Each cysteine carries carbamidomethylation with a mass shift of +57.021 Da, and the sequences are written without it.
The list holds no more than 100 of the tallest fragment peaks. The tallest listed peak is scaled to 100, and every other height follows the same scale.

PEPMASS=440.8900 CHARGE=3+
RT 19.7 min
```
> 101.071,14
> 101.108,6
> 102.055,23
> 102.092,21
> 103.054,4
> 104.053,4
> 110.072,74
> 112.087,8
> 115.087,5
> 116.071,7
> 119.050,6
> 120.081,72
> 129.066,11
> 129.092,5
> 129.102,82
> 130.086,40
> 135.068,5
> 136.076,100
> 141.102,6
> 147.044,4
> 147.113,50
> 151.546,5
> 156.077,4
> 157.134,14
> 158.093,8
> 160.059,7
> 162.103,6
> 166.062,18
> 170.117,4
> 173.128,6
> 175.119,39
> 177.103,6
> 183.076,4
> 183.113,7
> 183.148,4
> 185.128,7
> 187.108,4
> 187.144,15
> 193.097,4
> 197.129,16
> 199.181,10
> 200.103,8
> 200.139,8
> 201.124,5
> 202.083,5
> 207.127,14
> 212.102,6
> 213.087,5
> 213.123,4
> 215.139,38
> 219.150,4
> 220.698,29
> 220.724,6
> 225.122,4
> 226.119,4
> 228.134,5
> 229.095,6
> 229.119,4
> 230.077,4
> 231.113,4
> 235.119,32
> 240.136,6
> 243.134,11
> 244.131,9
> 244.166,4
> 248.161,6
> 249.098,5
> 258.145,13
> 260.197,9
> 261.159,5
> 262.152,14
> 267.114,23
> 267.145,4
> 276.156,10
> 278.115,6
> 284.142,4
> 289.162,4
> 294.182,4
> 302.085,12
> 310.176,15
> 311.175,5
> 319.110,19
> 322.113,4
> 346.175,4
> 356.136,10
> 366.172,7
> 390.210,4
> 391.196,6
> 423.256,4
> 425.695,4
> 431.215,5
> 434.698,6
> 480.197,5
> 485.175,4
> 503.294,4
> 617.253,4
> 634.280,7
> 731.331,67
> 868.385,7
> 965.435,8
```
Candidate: IELPHPNEESR 0.99
PTMs: none; Formula: C56H89N17O20; Explained intensity: 26%; Stretches of unproven order: I1-E2, N7-E8
Peak annotations: 175.119 y1 | 262.152 y2 | 391.196 y3 | 634.280 y5 | 731.331 y6 | 366.172 y6++ | 868.385 y7 | 434.698 y7++ | 965.435 y8 | 243.134 b2 | 158.093 y1-NH3 | 617.253 y5-NH3 | 425.695 y7-H2O++ | 225.122 b2-H2O | 215.139 a2 | 102.055 E immonium | 110.072 H immonium | 112.087 R-NH3 immonium

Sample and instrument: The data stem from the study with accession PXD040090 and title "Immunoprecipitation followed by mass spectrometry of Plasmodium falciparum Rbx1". The origin of the sample is Plasmodium falciparum 3D7. Interaction partners of the Plasmodium falciparum RING-box protein Rbx1 were identified by Myc-Trap immunoprecipitation from parasites episomally expressing myc-tagged PfRbx1. Wild type D10 parasites processed the same way served as the control, with three experiments each. Recorded for this sample: genotype: episomal PfRbx1-myc expression; treatment: Myc-Trap immunoprecipitation; extract: anti-Myc immunoprecipitate eluate. Protein cleavage by trypsin. Measured on Q Exactive HF (HCD).